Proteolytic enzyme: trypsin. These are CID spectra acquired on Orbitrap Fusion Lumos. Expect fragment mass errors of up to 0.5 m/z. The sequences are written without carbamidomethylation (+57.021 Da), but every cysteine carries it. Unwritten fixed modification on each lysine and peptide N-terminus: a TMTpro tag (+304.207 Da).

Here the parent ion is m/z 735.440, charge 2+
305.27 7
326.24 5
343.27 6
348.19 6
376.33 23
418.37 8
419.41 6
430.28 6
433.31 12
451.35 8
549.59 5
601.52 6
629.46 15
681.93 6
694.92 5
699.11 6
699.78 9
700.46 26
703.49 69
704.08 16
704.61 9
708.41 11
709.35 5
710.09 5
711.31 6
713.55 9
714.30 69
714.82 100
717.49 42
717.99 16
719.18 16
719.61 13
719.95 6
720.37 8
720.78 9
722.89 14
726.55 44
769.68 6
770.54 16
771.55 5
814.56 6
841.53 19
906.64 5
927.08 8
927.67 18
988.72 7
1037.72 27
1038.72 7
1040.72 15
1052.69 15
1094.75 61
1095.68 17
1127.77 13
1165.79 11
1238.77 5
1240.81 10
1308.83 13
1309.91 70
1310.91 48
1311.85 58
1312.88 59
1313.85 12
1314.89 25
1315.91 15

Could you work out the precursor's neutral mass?
The neutral mass is 1468.865 Da, from (m/z − 1.00728) × 2.

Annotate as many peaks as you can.
y3 +PAR (343.27); y4 +S (430.28); y7 +GLL (713.55); y8 +G (770.54); y9 +A (841.53); y11 +PV (1037.72); y12 +G (1094.75); b1 +A (376.33); b2 +G (433.31); b4 +PV (629.46); b5 +A (700.46); b7 +GG (814.56); b8 +L (927.67); b9 +L (1040.72); b10 +S (1127.77); y3-NH3 (326.24); a4 (601.52); precursor-H2O^2 (726.55); y8 iso1 (771.55); y11 iso1 (1038.72); y12 iso1 (1095.68)

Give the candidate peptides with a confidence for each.
AGPVAGGLLSPAR (prob. 0.99)

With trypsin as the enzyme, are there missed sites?
Missed sites: 0.